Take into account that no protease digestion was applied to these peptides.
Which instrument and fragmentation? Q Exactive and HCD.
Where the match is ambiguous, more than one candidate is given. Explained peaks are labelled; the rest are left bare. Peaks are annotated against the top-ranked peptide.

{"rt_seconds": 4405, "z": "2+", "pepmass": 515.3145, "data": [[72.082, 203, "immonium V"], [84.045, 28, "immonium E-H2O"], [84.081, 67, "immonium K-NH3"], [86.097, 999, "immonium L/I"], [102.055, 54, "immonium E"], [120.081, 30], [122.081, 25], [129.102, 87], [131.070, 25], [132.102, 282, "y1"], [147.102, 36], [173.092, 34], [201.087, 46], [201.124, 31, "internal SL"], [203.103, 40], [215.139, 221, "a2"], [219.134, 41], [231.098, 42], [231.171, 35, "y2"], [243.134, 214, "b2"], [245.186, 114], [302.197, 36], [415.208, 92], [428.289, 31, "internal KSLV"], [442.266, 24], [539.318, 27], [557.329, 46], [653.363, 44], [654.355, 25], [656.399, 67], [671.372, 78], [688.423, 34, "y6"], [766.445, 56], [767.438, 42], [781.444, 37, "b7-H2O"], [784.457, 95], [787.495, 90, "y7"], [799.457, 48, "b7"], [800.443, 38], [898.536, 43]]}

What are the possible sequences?
LEVEKSLVL (almost certain, 99%)

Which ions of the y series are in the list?
y1, y2, y6 and y7.